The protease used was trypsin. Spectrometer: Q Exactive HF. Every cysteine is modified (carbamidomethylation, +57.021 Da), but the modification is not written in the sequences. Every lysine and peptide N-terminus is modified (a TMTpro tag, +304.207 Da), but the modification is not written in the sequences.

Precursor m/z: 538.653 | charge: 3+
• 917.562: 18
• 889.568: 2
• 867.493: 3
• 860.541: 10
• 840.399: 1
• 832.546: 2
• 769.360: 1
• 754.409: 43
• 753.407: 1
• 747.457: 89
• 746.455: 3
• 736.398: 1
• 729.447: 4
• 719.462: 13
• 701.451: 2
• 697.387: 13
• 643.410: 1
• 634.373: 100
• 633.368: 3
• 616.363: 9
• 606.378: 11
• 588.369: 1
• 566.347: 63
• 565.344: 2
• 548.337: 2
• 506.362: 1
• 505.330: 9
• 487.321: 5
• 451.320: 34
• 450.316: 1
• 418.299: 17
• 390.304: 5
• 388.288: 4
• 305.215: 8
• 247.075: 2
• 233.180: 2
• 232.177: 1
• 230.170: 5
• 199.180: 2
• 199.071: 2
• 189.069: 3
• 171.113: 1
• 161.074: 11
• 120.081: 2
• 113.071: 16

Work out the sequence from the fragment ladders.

Precursor m/z = 538.653, charge = 3+, neutral mass = 1612.937 Da.

Beginning at water plus a proton (19.018), read the y ions from the C-terminus:
y1 451.320: +432.302 = K(+304.21)
y2 566.347: +115.027 = D
y3 697.387: +131.040 = M
y4 754.409: +57.022 = G
y5 867.493: +113.084 = L/I
The gap from the last y ion to the whole peptide (MH+) is 746.45, which corresponds to residues left unassigned

From a start of one proton (1.007), the b ions read from the N-terminal end:
b1 418.299: +417.292 = L/I with the terminal +304.21
b2 505.330: +87.031 = S
b3 634.373: +129.043 = E
b4 747.457: +113.084 = L/I
b5 860.541: +113.084 = L/I
b6 917.562: +57.021 = G
How far from the last b ion to MH+ minus water? 678.37 = residues left unassigned

Match: ISELLGMDK, calculated mass 1612.936 Da. The masses do not tell L from I, so that choice is not read from the ladders.

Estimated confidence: 99%
Explained peaks:
451.320,y1
566.347,y2
697.387,y3
754.409,y4
867.493,y5
418.299,b1
505.330,b2
634.373,b3
747.457,b4
860.541,b5
917.562,b6
548.337,y2-H2O
736.398,y4-H2O
487.321,b2-H2O
616.363,b3-H2O
729.447,b4-H2O
390.304,a1
606.378,a3
719.462,a4
832.546,a5
889.568,a6
161.074,internal-GM-CO
171.113,internal-LG
189.069,internal-GM
247.075,internal-MD
305.215,whole tag